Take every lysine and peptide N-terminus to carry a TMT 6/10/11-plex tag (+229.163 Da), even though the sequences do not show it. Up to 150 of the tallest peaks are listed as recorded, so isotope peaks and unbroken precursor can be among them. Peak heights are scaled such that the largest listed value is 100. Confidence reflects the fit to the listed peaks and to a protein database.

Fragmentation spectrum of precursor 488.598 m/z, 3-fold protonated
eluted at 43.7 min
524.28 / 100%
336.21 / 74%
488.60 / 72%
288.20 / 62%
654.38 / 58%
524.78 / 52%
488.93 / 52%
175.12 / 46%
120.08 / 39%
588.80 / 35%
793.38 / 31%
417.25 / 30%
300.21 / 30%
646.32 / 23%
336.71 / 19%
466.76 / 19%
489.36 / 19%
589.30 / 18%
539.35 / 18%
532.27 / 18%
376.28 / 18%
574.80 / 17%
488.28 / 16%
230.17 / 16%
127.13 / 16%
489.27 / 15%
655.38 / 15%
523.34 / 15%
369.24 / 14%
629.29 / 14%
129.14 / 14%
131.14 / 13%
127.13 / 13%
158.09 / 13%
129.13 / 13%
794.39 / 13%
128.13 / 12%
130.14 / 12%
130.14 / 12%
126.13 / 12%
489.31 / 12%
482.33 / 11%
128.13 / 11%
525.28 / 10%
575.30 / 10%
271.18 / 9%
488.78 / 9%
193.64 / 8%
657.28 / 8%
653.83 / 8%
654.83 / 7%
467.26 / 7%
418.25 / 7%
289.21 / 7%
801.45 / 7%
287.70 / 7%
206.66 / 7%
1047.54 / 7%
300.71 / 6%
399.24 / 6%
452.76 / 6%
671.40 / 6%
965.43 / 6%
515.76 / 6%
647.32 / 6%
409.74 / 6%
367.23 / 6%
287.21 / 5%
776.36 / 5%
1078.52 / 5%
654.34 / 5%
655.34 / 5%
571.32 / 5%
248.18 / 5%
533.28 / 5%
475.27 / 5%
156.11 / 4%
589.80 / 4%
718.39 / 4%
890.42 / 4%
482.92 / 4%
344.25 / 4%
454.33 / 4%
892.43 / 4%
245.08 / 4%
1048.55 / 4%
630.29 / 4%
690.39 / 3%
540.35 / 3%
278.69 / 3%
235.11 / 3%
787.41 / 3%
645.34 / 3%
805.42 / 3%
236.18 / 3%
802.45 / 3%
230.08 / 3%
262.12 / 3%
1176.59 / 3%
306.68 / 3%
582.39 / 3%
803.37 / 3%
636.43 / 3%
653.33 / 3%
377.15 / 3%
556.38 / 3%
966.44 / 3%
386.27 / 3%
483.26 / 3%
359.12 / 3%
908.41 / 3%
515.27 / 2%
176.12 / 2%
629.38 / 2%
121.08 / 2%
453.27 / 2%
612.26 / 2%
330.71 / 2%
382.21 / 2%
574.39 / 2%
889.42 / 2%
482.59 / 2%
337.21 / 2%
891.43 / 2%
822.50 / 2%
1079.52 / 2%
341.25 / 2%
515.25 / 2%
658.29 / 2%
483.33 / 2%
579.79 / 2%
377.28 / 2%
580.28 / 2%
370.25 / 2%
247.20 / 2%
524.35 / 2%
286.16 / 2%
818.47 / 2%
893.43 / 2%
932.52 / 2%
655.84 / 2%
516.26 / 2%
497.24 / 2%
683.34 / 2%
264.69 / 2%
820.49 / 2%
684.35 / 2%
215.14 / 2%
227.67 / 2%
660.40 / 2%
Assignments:
120.08: Imm-F
121.08: Imm-F isotope
126.13: tag reporter
127.13: tag reporter
127.13: tag reporter
128.13: tag reporter
128.13: tag reporter
129.13: tag reporter
129.14: tag reporter
130.14: tag reporter
130.14: tag reporter
131.14: tag reporter
158.09: y1-NH3
175.12: y1
176.12: y1 isotope
193.64: b1++
230.08: int(ND)
230.17: intact tag
245.08: int(DE)
262.12: int(FN)
271.18: y2-NH3
278.69: b3++
288.20: y2
289.21: y2 isotope
336.21: b4++
336.71: b4++ isotope
337.21: b4++ 2nd isotope
359.12: int(NDE)
377.15: int(DFN)
386.27: b1
399.24: y3-H2O
409.74: b5++
417.25: y3
418.25: y3 isotope
466.76: b6++
467.26: b6++ isotope
482.33: b2-NH3
482.59: precursor-H2O+++
482.92: precursor-NH3+++
483.26: precursor-NH3+++ isotope
488.60: precursor+++
488.93: precursor+++ isotope
489.27: precursor+++ 2nd isotope
515.25: y4-NH3
515.27: b7-H2O++
515.76: b7-NH3++
516.26: b7-NH3++ isotope
524.28: b7++
524.78: b7++ isotope
525.28: b7++ 2nd isotope
532.27: y4
533.28: y4 isotope
539.35: b3-NH3
540.35: b3-NH3 isotope
556.38: b3
579.79: b8-H2O++
580.28: b8-NH3++
588.80: b8++
589.30: b8++ isotope
589.80: b8++ 2nd isotope
629.29: y5-NH3
630.29: y5-NH3 isotope
645.34: b9++
646.32: y5
647.32: y5 isotope
654.38: b4-NH3
655.38: b4-NH3 isotope
671.40: b4
776.36: y6-NH3
793.38: y6
794.39: y6 isotope
801.45: b5-NH3
802.45: b5-NH3 isotope
818.47: b5
908.41: y7
932.52: b6
965.43: y8
966.44: y8 isotope
1047.54: b7
1048.55: b7 isotope
1078.52: y9
1079.52: y9 isotope
1176.59: b8
Suggested sequence: RLGDFNDELR
Certainty: 0.99
Other contenders: none close
Modified residues: only the fixed ones | Share of listed intensity explained: 77% | Bond coverage: 9 of 9 | Protein match: Short stop/Kakapo long isoform (shot, Q7KJN8) | Observed mass: 1462.772 Da | Order not fixed by the main ion series: none

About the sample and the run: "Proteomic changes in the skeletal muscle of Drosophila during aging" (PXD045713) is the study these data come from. Sample from Drosophila melanogaster. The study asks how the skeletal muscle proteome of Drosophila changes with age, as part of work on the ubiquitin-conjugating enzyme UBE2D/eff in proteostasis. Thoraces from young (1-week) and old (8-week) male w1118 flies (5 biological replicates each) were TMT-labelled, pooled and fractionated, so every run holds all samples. The sample: run type: fraction series; strain: w1118; material: thorax (skeletal muscle), male; mixed conditions: age 1 week and 8 weeks; fraction: 14. The peptides come from proteins digested with trypsin. MS2 spectra: HCD, acquired on Orbitrap Fusion.